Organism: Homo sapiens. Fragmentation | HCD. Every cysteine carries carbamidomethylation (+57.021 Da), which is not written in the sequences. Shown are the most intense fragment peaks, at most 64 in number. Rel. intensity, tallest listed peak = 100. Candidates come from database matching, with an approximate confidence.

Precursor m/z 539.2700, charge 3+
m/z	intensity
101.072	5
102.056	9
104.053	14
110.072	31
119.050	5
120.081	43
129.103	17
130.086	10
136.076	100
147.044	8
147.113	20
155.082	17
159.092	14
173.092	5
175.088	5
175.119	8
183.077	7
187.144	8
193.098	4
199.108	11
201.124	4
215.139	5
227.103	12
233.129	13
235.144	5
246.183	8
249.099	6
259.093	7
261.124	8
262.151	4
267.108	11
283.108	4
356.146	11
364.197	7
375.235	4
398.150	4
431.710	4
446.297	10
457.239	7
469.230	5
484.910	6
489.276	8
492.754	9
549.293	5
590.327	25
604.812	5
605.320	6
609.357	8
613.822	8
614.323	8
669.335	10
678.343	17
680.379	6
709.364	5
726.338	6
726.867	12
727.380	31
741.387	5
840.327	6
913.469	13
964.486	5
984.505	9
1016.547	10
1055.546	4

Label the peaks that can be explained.
175.119 = y1, 262.151 = y2, 375.235 = y3, 489.276 = y4, 590.327 = y5, 727.380 = y6, 364.197 = y6^2, 913.469 = y7, 457.239 = y7^2, 984.505 = y8, 492.754 = y8^2, 549.293 = y9^2, 613.822 = y10^2, 678.343 = y11^2, 726.867 = y12^2, 484.910 = y12^3, 261.124 = b2, 604.812 = y10-H2O^2, 669.335 = y11-H2O^2, 233.129 = a2, 199.108 = internal-PE-CO, 201.124 = internal-LS, 227.103 = internal-PE, 259.093 = internal-EE, 356.146 = internal-PEE, 469.230 = internal-PEEL, 102.056 = immonium E, 110.072 = immonium H, 136.076 = immonium Y, 159.092 = immonium W, 614.323 = y10^2 M+1

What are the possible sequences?
YPEELAWHTNLSR
Chance of being right: 99%
Lower-ranked matches: nothing close